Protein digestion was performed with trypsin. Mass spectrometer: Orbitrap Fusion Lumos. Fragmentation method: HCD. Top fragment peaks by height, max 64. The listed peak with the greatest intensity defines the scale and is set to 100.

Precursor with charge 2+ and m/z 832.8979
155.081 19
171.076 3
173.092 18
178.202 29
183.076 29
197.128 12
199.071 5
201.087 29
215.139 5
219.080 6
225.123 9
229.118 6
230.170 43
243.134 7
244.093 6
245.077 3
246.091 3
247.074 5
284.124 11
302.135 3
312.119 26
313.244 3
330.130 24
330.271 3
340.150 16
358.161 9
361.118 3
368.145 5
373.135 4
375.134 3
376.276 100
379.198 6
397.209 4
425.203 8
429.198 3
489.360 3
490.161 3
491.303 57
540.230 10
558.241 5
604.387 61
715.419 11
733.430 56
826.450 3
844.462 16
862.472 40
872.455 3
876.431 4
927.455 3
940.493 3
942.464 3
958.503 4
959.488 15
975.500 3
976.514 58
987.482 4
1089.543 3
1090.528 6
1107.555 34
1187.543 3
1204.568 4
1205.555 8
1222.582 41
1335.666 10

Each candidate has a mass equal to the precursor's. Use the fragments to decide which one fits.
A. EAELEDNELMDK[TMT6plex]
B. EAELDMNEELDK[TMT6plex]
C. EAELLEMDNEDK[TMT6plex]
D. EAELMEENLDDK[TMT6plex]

Best fit: B
b and y ions matched: 6 for A, 12 for B, 6 for C and 6 for D.

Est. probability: 99%
Peak identities: 173.092 (a(2)); 183.076 (b(2)-H2O); 201.087 (b(2)); 215.139 (int. EL-CO); 219.080 (int. DM-CO); 225.123 (int. EL-H2O); 229.118 (int. LD); 230.170 (intact tag); 243.134 (int. EL); 244.093 (int. NE); 246.091 (int. MN); 247.074 (int. DM); 302.135 (a(3)); 312.119 (b(3)-H2O); 330.130 (b(3)); 340.150 (int. ELD-H2O); 358.161 (int. ELD); 361.118 (int. DMN); 373.135 (int. NEE); 375.134 (int. MNE); 376.276 (y(1)); 425.203 (b(4)-H2O); 429.198 (int. AELD); 490.161 (int. DMNE); 491.303 (y(2)); 540.230 (b(5)-H2O); 558.241 (b(5)); 604.387 (y(3)); 715.419 (y(4)-H2O); 733.430 (y(4)); 844.462 (y(5)-H2O); 862.472 (y(5)); 958.503 (y(6)-H2O); 959.488 (y(6)-NH3); 976.514 (y(6)); 1089.543 (y(7)-H2O); 1090.528 (y(7)-NH3); 1107.555 (y(7)); 1204.568 (y(8)-H2O); 1205.555 (y(8)-NH3); 1222.582 (y(8)); 1335.666 (y(9))